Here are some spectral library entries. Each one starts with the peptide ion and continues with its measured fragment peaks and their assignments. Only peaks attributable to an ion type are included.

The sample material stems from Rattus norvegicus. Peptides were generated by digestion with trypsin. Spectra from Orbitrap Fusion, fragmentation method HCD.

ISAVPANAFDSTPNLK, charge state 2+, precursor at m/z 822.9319
141.102/3% int. PA-CO
147.113/3% y1
169.097/6% int. PA
173.127/3% a2
183.112/11% b2-H2O
201.124/5% b2
254.150/63% b3-H2O
258.146/4% int. SAV
272.160/35% b3
283.141/8% int. PAN
343.234/24% a4
354.178/7% int. PANA
371.230/8% b4
471.291/14% y4
572.344/4% y5
616.274/5% int. PANAFD
629.318/3% y12-NH3^2+
637.822/39% y12^2+
659.370/12% y6
687.356/4% y13^2+
774.397/8% y7
921.470/12% y8
992.513/11% y9
1106.540/9% y10
1177.581/4% y11
1257.609/4% y12-NH3
1274.638/100% y12
Confidence: 99%

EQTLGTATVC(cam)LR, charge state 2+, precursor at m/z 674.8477
240.098/53% b2-H2O
258.108/41% b2
341.144/71% b3-H2O
359.156/19% b3
448.233/19% y3
648.343/33% y5
820.431/26% y7
877.455/100% y8
990.535/24% y9
1091.587/19% y10
Confidence: 99%

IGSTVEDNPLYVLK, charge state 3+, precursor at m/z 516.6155
129.103/16% y1-H2O
136.076/27% imm(Y)
147.112/41% y1
171.113/18% b2
260.197/33% y2
341.183/15% b4-H2O
359.266/18% y3
366.736/50% y6^2+
374.207/16% int. PLY
473.274/17% int. PLYV
522.329/60% y4
635.411/19% y5
702.334/15% b7
732.465/100% y6
799.352/17% b8-NH3
Confidence: 99%